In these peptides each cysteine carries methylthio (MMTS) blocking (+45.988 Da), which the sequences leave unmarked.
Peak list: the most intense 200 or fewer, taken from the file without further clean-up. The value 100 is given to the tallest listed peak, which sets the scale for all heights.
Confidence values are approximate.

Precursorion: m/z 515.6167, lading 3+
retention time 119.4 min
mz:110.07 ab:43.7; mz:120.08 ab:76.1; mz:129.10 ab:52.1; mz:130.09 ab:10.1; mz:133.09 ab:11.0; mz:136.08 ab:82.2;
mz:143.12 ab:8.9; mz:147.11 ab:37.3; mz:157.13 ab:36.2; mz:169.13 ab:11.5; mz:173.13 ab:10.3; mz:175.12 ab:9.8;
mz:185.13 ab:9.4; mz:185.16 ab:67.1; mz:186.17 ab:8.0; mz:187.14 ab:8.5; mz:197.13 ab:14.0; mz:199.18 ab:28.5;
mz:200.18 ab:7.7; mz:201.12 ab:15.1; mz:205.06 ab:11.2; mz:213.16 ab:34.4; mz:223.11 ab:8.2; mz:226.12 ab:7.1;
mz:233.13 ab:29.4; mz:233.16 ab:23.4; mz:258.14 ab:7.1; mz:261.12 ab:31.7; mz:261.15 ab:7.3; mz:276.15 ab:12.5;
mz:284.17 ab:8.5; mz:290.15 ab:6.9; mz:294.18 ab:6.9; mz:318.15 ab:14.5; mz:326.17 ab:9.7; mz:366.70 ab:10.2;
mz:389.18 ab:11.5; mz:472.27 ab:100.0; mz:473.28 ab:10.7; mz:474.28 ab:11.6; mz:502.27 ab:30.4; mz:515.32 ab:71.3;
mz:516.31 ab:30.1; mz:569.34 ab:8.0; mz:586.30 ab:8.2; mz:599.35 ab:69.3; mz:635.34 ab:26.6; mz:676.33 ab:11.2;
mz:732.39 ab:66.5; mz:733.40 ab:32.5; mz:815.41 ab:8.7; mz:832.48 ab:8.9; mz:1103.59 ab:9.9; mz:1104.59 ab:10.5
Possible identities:
* AIM(ox)GLPLTPYPVEK: 0.99
PTMs: oxidation on M3
Monoisotopic mass: 1543.8320 Da
Error: -2.4 ppm
Matched intensity: 44%
Cleavages seen: 8 of 13
From protein: Multifunctional protein URA2 (URA2, P07259)
Protein positions: 1288-1301
Residues whose order the peaks leave open: A1-I2, M3-G4, P6-T8, P11-V12
Labelled peaks: [(129.10, "y1-H2O"), (130.09, "y1-NH3"), (136.08, "immonium Y"), (147.11, "y1"), (157.13, "a2"), (185.13, "b2"), (258.14, "y2-H2O"), (276.15, "y2"), (318.15, "int(IM(ox)G)"), (326.17, "int(PVE)"), (366.70, "y6++"), (389.18, "b4"), (472.27, "y4"), (473.28, "y4 isotope"), (474.28, "a5"), (502.27, "b5"), (635.34, "y5"), (732.39, "y6"), (733.40, "y6 isotope")]

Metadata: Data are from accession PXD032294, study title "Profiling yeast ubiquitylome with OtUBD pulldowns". Organism: Saccharomyces cerevisiae. The digest was prepared with trypsin. Instrument of acquisition: Q Exactive.